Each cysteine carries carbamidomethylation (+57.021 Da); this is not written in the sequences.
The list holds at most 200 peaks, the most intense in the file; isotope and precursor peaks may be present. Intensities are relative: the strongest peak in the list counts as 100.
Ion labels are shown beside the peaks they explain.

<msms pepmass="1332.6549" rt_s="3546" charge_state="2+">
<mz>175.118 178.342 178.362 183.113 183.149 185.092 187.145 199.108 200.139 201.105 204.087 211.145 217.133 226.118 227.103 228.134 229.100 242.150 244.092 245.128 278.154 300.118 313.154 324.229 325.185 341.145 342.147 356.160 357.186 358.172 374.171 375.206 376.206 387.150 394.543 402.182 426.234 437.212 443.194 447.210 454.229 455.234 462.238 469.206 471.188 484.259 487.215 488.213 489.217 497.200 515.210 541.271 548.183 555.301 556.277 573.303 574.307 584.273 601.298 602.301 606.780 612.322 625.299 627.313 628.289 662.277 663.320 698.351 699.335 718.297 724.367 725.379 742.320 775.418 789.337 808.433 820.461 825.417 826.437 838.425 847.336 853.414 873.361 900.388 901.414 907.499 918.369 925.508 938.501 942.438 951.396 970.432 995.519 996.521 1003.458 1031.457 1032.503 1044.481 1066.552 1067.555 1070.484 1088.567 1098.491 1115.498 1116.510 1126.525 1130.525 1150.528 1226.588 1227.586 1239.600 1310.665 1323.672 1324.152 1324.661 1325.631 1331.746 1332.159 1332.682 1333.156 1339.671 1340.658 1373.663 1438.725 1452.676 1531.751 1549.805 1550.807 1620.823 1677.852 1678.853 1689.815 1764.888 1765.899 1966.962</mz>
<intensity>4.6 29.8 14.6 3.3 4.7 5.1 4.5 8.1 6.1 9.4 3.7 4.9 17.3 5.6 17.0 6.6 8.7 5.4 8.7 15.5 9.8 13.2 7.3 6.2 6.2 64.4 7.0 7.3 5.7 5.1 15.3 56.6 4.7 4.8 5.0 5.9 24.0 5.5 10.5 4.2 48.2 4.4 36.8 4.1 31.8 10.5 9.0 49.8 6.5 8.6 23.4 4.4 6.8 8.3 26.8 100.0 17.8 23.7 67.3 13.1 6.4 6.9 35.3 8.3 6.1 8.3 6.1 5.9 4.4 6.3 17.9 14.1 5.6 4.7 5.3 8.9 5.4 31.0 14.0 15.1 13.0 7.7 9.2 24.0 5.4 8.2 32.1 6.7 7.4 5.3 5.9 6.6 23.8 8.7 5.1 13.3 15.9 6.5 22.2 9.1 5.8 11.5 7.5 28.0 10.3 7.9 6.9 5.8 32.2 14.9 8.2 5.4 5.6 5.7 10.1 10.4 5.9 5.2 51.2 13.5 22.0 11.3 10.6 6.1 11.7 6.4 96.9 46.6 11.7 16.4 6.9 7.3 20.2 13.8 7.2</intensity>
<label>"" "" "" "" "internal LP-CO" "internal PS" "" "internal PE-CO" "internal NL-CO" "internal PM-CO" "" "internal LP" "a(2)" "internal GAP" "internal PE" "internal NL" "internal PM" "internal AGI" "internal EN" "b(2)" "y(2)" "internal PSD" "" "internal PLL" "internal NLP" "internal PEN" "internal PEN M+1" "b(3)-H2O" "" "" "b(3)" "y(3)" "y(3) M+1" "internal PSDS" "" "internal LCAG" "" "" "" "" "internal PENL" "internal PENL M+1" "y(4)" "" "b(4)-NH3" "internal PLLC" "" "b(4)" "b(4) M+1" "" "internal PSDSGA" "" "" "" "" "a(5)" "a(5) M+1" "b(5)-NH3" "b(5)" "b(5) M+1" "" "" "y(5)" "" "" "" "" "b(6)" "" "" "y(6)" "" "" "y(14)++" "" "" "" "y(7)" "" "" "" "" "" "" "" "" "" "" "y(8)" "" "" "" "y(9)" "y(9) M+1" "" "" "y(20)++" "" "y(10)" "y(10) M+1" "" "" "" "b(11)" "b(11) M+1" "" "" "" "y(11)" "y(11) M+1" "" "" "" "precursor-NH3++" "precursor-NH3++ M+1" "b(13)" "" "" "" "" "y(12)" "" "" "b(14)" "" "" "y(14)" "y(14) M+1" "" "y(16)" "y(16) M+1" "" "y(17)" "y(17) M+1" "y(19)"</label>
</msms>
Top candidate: FPENLPSDSGAPLLCAGITVYSPMK
ID confidence: 99%
Other contenders: none close
Mods: only the fixed ones
Molecular formula: C119H186N28O37S2
Calculated monoisotopic mass: 2663.2975 Da
Precursor mass error: -0.8 ppm
Share of listed intensity explained: 66%
Backbone bonds with an ion: 19 of 24
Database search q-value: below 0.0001
Organism: Arabidopsis thaliana
Precursor neutral mass: 2663.295 Da
Residues the ladder does not order: F1-P2, S7-D8, G10-A11, P12-L13, M24-K25

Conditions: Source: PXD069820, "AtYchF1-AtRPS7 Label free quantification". The biological source of the sample is Arabidopsis thaliana. Conditions of this sample: material: whole seedlings; time: 11 days old. The sample was digested using trypsin. Precursors were fragmented using HCD; instrument: Orbitrap Fusion Lumos.